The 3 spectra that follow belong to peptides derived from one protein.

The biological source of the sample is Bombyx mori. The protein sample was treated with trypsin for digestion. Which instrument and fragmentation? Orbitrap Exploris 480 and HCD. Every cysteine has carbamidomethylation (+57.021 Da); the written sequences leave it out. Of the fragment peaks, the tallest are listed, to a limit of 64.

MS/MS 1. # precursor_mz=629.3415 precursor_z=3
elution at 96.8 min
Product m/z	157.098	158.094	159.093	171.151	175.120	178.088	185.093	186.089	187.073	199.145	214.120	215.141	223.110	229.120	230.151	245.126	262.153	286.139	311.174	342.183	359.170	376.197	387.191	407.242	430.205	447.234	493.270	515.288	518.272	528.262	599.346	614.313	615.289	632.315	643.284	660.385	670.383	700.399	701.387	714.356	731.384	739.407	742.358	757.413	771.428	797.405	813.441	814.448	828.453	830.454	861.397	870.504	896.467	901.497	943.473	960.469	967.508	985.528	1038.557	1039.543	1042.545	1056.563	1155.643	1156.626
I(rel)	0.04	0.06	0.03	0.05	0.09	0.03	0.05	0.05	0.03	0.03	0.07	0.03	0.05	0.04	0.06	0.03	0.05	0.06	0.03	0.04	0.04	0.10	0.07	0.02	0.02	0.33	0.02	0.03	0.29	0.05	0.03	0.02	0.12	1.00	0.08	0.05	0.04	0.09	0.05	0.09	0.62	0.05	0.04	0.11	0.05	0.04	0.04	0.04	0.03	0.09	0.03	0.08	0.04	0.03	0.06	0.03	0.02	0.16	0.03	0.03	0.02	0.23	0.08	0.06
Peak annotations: 632.315 [y6], 731.384 [y7], 447.234 [y4], 518.272 [y5], 1056.563 [b10], 985.528 [b9], 615.289 [y6-NH3], 757.413 [b7], 376.197 [y3], 714.356 [y7-NH3], 175.120 [y1], 830.454 [y8], 1155.643 [b11], 870.504 [b8], 214.120 [VN internal], 387.191 [b4], 230.151 [TK internal], 286.139 [b3], 158.094 [y1-NH3], 186.089 [NA internal], 262.153 [y2], 171.151 [VV-CO internal], 739.407 [b7-H2O], 359.170 [y3-NH3], 229.120 [DI internal], 901.497 [y9], 515.288 [b5], 1038.557 [b10-H2O], 245.126 [y2-NH3], 187.073 [DA internal], 199.145 [VV internal], 215.141 [IT internal], 1039.543 [b10-NH3], 430.205 [y4-NH3], 967.508 [b9-H2O], 493.270 [b9^2]
Proposed peptide: GDITKLEIDAVVNAANSR
Certainty: confident, 99%

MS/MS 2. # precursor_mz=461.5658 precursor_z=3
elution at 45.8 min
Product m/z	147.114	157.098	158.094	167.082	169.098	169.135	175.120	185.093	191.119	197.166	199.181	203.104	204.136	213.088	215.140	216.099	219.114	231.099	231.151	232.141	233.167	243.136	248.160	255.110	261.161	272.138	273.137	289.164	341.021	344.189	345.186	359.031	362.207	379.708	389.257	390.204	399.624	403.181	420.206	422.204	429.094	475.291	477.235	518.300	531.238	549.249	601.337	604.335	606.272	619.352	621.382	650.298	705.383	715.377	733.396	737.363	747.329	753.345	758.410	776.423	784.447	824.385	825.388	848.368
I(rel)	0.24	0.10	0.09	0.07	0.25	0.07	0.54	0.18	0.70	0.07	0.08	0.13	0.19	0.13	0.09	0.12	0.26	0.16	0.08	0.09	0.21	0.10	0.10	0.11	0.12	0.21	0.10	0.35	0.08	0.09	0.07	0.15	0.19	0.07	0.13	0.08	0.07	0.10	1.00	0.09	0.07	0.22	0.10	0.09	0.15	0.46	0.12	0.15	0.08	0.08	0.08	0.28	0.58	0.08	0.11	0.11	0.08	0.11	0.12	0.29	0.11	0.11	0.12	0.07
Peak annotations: 420.206 [y3], 175.120 [y1], 549.249 [y4], 289.164 [y2], 650.298 [y5], 272.138 [y2-NH3], 531.238 [y4-H2O], 389.257 [b3], 601.337 [b5-H2O], 733.396 [b6], 403.181 [y3-NH3], 518.300 [b4], 158.094 [y1-NH3], 715.377 [b6-H2O], 619.352 [b5], 390.204 [FLE internal], 848.368 [y7-NH3]
Proposed peptide: KFLETNTEMNR
Certainty: confident, 99%
Apparently also in the isolation window: FATELNTK (2+, m/z 462.25): 147.114 [y1], 219.114 [b2], 248.160 [y2], 362.207 [y3], 475.291 [y4], 604.335 [y5], 705.383 [y6], 776.423 [y7]

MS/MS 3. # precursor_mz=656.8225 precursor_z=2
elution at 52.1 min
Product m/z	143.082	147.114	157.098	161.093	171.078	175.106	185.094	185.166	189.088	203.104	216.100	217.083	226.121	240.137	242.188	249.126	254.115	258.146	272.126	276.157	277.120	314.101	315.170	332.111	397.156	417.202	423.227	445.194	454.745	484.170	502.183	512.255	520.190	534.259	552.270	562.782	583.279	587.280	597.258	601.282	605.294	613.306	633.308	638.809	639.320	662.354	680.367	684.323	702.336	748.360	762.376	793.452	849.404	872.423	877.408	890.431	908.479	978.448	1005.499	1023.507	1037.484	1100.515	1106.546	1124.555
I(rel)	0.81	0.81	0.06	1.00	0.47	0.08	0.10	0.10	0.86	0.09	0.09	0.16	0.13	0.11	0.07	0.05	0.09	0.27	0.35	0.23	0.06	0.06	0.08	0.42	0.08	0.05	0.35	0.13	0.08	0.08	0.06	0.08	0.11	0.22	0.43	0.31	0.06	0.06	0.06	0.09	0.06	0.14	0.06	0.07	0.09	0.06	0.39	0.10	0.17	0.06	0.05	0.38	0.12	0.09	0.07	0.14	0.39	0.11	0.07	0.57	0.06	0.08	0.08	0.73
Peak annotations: 161.093 [a2], 189.088 [b2], 147.114 [y1], 1124.555 [y9], 1023.507 [y8], 171.078 [b2-H2O], 552.270 [y4], 332.111 [TDD internal], 680.367 [y5], 908.479 [y7], 793.452 [y6], 272.126 [b3-H2O], 423.227 [y3], 562.782 [y9^2], 258.146 [y2-H2O], 276.157 [y2], 534.259 [y4-H2O], 217.083 [TD internal], 613.306 [y10^2], 445.194 [TDDL internal], 520.190 [b5], 185.094 [TT-H2O internal], 203.104 [TT internal], 1106.546 [y9-H2O], 454.745 [y7^2], 512.255 [y8^2], 242.188 [LK internal], 1005.499 [y8-H2O], 1037.484 [b9], 277.120 [EF internal], 314.101 [TDD-H2O internal], 502.183 [b5-H2O], 662.354 [y5-H2O], 249.126 [EF-CO internal]
Proposed peptide: STTDDLKEFEK
Certainty: confident, 99%

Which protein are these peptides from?
LRP16 protein (732954, Q1HPZ5).

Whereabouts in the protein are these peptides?
STTDDLKEFEK (86-96), GDITKLEIDAVVNAANSR (116-133), KFLETNTEMNR (240-250).

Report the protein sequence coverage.
Of the 275 residues in the protein, the peptides cover 40, or 15%.